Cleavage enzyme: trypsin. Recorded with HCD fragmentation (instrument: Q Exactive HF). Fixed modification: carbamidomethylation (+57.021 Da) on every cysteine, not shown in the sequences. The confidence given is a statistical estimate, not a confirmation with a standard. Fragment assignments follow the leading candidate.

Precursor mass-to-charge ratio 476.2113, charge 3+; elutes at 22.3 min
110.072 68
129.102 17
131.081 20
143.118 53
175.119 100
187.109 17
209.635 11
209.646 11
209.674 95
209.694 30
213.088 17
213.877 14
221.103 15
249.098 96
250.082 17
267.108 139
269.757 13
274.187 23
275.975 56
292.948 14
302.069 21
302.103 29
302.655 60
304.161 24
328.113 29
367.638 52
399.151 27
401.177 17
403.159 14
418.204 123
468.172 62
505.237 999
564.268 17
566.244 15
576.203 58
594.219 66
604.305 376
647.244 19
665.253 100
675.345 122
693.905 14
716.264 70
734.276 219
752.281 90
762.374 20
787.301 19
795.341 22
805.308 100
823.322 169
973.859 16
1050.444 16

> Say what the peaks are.
  175.119 y1 +R
  304.161 y2 +E
  418.204 y3 +N
  505.237 y4 +S
  604.305 y5 +V
  302.655 y5^2
  675.345 y6 +A
  762.374 y7 +S
  267.108 b2 +EH
  594.219 b5 +PDD
  665.253 b6 +A
  752.281 b7 +S
  823.322 b8 +A
  401.177 y3-NH3
  249.098 b2-H2O
  576.203 b5-H2O
  647.244 b6-H2O
  734.276 b7-H2O
  367.638 b7-H2O^2
  805.308 b8-H2O
  403.159 b8-H2O^2
  187.109 int(VS)
  213.088 int(PD)
  328.113 int(PDD)
  399.151 int(PDDA)
  110.072 H immonium

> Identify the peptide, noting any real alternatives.
EHPDDASAVSNER
Confidence: 99%

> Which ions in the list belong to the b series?
b2, b5, b6, b7 and b8.

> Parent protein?
Probable protein phosphatase 2C 23 (PLL4, Q9ZV25), residues 498 to 510 (shared; other genes: 2).